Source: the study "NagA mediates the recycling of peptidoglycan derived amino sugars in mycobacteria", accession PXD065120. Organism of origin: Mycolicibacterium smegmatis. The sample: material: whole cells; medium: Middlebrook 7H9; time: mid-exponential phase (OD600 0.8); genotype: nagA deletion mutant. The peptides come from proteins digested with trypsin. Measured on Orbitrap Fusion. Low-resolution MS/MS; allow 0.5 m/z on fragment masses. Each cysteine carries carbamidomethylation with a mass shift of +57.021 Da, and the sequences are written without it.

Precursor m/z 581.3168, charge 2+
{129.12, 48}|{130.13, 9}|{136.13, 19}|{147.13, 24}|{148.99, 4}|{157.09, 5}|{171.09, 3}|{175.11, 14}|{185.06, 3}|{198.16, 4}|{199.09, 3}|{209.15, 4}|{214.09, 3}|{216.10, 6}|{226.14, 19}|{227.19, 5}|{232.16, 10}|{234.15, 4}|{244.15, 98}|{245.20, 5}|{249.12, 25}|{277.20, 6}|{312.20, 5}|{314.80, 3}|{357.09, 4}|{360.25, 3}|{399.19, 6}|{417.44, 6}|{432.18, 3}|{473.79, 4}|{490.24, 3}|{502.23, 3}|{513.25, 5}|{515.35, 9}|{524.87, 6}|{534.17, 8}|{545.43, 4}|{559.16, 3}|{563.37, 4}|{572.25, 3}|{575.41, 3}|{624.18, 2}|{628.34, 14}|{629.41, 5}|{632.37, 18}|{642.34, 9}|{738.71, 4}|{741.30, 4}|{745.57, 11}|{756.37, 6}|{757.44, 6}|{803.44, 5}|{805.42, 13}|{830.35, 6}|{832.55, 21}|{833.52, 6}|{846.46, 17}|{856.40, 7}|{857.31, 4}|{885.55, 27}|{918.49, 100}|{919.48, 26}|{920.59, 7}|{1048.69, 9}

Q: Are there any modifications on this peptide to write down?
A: No, none.

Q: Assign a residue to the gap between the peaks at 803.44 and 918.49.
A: They sit 115.05 apart, and that matches aspartate (D) (residue mass 115.03).

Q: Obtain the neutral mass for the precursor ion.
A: 1160.619 Da, which is the difference m/z − 1.00728 multiplied by 2.

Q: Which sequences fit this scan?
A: LYEQLRDPK
Confidence in the match: 0.99

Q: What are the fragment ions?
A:
ion	m/z
b7	918.49
y2	244.15
y1-18	129.12
y7	885.55
b7+i	919.48
a2 or y4-18^2	249.12
y1	147.13
y2-18	226.14
Imm-Y	136.13
y5	628.34
y8	1048.69
y4	515.35
b4	534.17
y6	756.37
b2	277.20
y8^2	524.87
b6	803.44
y5^2	314.80

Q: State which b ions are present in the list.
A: b2, b4, b6 and b7.

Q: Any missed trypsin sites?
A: 1 missed: after R6.